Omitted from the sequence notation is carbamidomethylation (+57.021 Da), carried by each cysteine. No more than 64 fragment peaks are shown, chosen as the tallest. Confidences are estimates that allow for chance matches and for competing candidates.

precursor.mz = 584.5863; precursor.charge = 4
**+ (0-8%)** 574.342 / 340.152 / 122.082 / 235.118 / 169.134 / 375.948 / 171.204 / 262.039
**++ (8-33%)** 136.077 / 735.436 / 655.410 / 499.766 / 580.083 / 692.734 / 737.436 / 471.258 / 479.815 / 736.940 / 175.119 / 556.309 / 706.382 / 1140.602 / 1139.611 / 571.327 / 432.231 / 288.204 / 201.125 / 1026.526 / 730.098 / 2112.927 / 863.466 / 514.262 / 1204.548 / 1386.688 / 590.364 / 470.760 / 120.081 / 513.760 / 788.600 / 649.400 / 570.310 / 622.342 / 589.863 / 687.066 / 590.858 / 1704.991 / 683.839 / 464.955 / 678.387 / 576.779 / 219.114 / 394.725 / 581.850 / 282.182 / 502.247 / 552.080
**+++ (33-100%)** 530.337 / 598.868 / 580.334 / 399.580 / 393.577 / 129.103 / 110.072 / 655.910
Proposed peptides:
1) MKTRQAFYLHTTKLTRIAR (confidence 90%)
Mass error: +2.3 ppm | Share of listed intensity explained: 61% | Protein: Metastasis-associated protein MTA1 (MTA1, Q13330) | Location: 465-483 | Residues the ladder does not order: T3-F7, T12-A18
Peaks accounted for:
ion	m/z
y9(2+)	530.337
y10(2+)	598.868
precursor-NH3(4+)	580.334
y10(3+)	399.580
immonium H	110.072
y11(2+) M+1	655.910
immonium Y	136.077
y18(3+)	735.436
y11(2+)	655.410
precursor-H2O(4+)	580.083
y17(3+)	692.734
y12(2+) M+1	737.436
y8(2+)	479.815
y12(2+)	736.940
y1	175.119
b9	1139.611
b7(2+)	432.231
b8	1026.526
b7	863.466
b8(2+) M+1	514.262
y10-NH3(2+)	590.364
immonium F	120.081
b8(2+)	513.760
b9(2+)	570.310
y10-H2O(2+)	589.863
int. AF	219.114

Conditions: The sample material stems from Homo sapiens. Dissociation method: HCD.